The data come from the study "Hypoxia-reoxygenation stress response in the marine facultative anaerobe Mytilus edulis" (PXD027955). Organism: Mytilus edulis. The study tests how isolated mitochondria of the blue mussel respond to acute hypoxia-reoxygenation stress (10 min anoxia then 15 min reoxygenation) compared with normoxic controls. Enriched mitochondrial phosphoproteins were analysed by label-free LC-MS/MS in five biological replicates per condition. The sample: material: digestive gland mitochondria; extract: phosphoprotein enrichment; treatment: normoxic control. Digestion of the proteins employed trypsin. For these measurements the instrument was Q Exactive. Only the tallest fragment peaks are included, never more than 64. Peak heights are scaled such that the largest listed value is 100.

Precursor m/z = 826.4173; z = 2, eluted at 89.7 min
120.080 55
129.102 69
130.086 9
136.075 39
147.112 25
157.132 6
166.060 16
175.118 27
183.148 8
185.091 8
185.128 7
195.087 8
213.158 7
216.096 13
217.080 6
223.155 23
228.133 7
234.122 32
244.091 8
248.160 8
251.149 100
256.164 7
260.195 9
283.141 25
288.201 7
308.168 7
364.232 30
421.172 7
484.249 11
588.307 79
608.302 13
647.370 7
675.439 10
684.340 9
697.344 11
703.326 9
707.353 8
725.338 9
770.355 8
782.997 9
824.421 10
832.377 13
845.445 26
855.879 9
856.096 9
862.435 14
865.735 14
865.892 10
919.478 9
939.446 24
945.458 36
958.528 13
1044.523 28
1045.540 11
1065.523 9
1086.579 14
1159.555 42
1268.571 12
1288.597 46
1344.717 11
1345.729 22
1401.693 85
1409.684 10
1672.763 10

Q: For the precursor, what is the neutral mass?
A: Multiplying (m/z − 1.00728) by 2 gives a neutral mass of 1650.820 Da.

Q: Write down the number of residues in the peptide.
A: The peptide is 14 residues long.

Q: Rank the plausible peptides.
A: LHLEDVLEDSPQTR - high

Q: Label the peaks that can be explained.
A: 175.118: y1, 185.091: int(SP), 213.158: int(VL), 223.155: a2, 251.149: b2, 364.232: b3, 484.249: y4-NH3, 588.307: y5, 608.302: b5, 832.377: y7, 945.458: y8, 1044.523: y9, 1159.555: y10, 1288.597: y11

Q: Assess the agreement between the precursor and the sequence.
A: The theoretical value, m/z 826.4179, yields a relative error of -0.8 ppm.

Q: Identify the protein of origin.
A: APPL1 (MEDL_13480, A0A8S3QWJ6), residues 7 to 20.